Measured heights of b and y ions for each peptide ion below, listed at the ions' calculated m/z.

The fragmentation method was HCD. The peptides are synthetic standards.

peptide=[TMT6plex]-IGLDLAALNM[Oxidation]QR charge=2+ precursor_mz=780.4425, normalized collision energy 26
175.1190 = 11 [y1]
303.1775 = 4 [y2]
343.2543 = 44 [b1]
400.2757 = 10 [b2]
513.3598 = 17 [b3]
564.2559 = 6 [y4]
628.3867 = 100 [b4]
677.3399 = 7 [y5]
741.4708 = 17 [b5]
812.5079 = 22 [b6]
819.4141 = 15 [y7]
883.5450 = 21 [b7]
932.4982 = 71 [y8]
996.6291 = 23 [b8]
1047.5251 = 14 [y9]
1110.6720 = 9 [b9]
1160.6093 = 4 [y10]
1217.6307 = 37 [y11]
1385.7660 = 6 [b11]

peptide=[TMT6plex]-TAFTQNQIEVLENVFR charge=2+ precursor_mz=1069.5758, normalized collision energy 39
175.1190 = 54 [y1]
322.1874 = 14 [y2]
331.2179 = 83 [b1]
402.2550 = 100 [b2]
421.2558 = 11 [y3]
535.2987 = 54 [y4]
549.3234 = 67 [b3]
650.3711 = 32 [b4]
664.3413 = 14 [y5]
777.4254 = 17 [y6]
778.4297 = 35 [b5]
876.4938 = 29 [y7]
892.4726 = 21 [b6]
1005.5364 = 19 [y8]
1020.5312 = 26 [b7]
1118.6205 = 13 [y9]
1133.6152 = 10 [b8]
1246.6790 = 10 [y10]
1262.6578 = 15 [b9]
1360.7219 = 13 [y11]
1361.7262 = 20 [b10]
1474.8103 = 2 [b11]
1488.7805 = 8 [y12]
1589.8282 = 9 [y13]
1603.8529 = 2 [b12]
1736.8966 = 4 [y14]
1807.9337 = 3 [y15]

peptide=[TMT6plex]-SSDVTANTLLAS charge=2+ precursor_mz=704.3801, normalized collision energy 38
177.0870 = 5 [y2]
290.1711 = 1 [y3]
317.2022 = 3 [b1]
404.2343 = 3 [b2]
519.2612 = 45 [b3]
618.3297 = 63 [b4]
719.3773 = 91 [b5]
790.4305 = 100 [y8]
904.4573 = 49 [b7]
1004.5259 = 1 [y10]
1005.5050 = 39 [b8]
1118.5891 = 11 [b9]

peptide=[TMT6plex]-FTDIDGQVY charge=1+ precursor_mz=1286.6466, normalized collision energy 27
377.2386 = 10 [b1]
478.2863 = 9 [b2]
593.3132 = 54 [b3]
706.3973 = 24 [b4]
821.4243 = 100 [b5]
878.4457 = 16 [b6]
1006.5043 = 78 [b7]
1105.5728 = 72 [b8]

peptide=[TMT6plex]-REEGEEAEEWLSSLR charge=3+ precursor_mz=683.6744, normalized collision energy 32
175.1190 = 31 [y1]
193.6393 = 2 [b1++]
258.1606 = 7 [b2++]
288.2030 = 5 [y2]
322.6819 = 21 [b3++]
351.1926 = 4 [b4++]
375.2350 = 11 [y3]
381.2189 = 2 [y6++]
386.2713 = 1 [b1]
415.7139 = 30 [b5++]
462.2671 = 58 [y4]
480.2352 = 57 [b6++]
515.7538 = 30 [b7++]
575.3511 = 56 [y5]
580.2751 = 65 [b8++]
644.3565 = 1 [b3]
644.7964 = 100 [b9++]
737.8360 = 42 [b10++]
761.4304 = 55 [y6]
794.3781 = 20 [b11++]
830.4205 = 5 [b5]
837.8940 = 10 [b12++]
881.4101 = 6 [b13++]
890.4730 = 35 [y7]
937.9521 = 6 [b14++]
959.4631 = 8 [b6]
1019.5156 = 18 [y8]
1030.5002 = 5 [b7]
1090.5527 = 17 [y9]
1159.5428 = 6 [b8]
1219.5953 = 6 [y10]
1288.5854 = 12 [b9]
1405.6594 = 4 [y12]
1474.6648 = 2 [b10]
1534.7020 = 2 [y13]

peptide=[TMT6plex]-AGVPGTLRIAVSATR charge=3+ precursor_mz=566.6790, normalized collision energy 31
175.1190 = 100 [y1]
301.2073 = 14 [b1]
358.2288 = 14 [b2]
434.2358 = 29 [y4]
457.2972 = 100 [b3]
491.3058 = 57 [b8++]
533.3042 = 29 [y5]
583.3664 = 29 [b10++]
604.3413 = 71 [y6]
611.3714 = 14 [b5]
621.3699 = 43 [y12++]
632.9006 = 29 [b11++]
676.4166 = 43 [b12++]
699.4148 = 43 [y14++]
711.9351 = 71 [b13++]
712.4191 = 71 [b6]
717.4254 = 57 [y7]
762.4590 = 71 [b14++]

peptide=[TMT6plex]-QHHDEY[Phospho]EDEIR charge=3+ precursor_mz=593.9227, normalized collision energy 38
175.1190 = 49 [y1]
288.2030 = 35 [y2]
316.6769 = 14 [b3++]
358.2288 = 47 [b1]
374.1904 = 69 [b4++]
417.2456 = 28 [y3]
438.7117 = 23 [b5++]
495.2877 = 100 [b2]
532.2725 = 14 [y4]
560.2266 = 16 [b6++]
624.7479 = 9 [b7++]
632.3466 = 8 [b3]
643.2402 = 28 [y9++]
661.3151 = 16 [y5]
682.2613 = 30 [b8++]
711.7697 = 9 [y10++]
746.7826 = 11 [b9++]
803.3246 = 3 [b10++]
904.3448 = 17 [y6]
1033.3875 = 14 [y7]
1148.4143 = 31 [y8]

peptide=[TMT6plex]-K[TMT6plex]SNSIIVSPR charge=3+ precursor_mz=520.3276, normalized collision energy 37
175.1190 = 33 [y1]
272.1717 = 12 [y2]
294.2177 = 7 [b1++]
337.7337 = 3 [b2++]
359.2037 = 10 [y3]
394.7552 = 12 [b3++]
438.2712 = 52 [b4++]
458.2722 = 21 [y4]
494.8132 = 90 [b5++]
551.3552 = 100 [b6++]
571.3562 = 33 [y5]
587.4281 = 3 [b1]
600.8895 = 38 [b7++]
644.4055 = 26 [b8++]
684.4403 = 16 [y6]
771.4723 = 16 [y7]
788.5031 = 3 [b3]
875.5351 = 5 [b4]
885.5153 = 9 [y8]
972.5472 = 21 [y9]
988.6191 = 7 [b5]
1101.7032 = 5 [b6]

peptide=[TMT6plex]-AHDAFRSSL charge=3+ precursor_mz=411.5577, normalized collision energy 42
110.0706 = 100 [imm H]
132.1019 = 7 [y1]
219.1339 = 5 [y2]
219.6367 = 52 [b2++]
277.1502 = 31 [b3++]
301.2073 = 81 [b1]
306.1660 = 1 [y3]
312.6688 = 9 [b4++]
438.2662 = 19 [b2]
462.2671 = 7 [y4]
464.2535 = 1 [b6++]
553.2932 = 12 [b3]
609.3355 = 16 [y5]
624.3303 = 5 [b4]
680.3726 = 15 [y6]
771.3987 = 1 [b5]
795.3995 = 7 [y7]

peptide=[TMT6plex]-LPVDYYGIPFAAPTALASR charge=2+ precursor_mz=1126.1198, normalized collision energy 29
343.2543 = 100 [b1]
654.4024 = 62 [b4]
715.4097 = 15 [y7]
817.4657 = 15 [b5]
954.9963 = 15 [y18++]
980.5291 = 15 [b6]
1037.5505 = 15 [b7]
1101.6051 = 100 [y11]
1150.6345 = 54 [b8]
1271.7107 = 23 [y13]
1434.7739 = 15 [y14]
1597.8373 = 54 [y15]
1712.8643 = 15 [y16]
1908.9855 = 62 [y18]

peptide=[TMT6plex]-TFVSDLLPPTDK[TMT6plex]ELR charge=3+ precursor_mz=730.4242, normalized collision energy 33
175.1190 = 11 [y1]
288.2030 = 20 [y2]
331.2179 = 8 [b1]
387.7554 = 23 [y4++]
445.2689 = 2 [y5++]
478.2863 = 13 [b2]
544.3191 = 6 [y7++]
577.3547 = 13 [b3]
592.8455 = 100 [y8++]
649.3875 = 5 [y9++]
664.3867 = 4 [b4]
705.9295 = 15 [y10++]
774.5035 = 7 [y4]
779.4137 = 81 [b5]
806.9590 = 4 [y12++]
856.4932 = 3 [y13++]
892.4977 = 53 [b6]
930.0274 = 4 [y14++]
951.5349 = 10 [b13++]
1005.5818 = 33 [b7]
1008.0769 = 6 [b14++]
1087.6309 = 19 [y7]
1184.6836 = 55 [y8]
1297.7677 = 3 [y9]
1415.7620 = 1 [b11]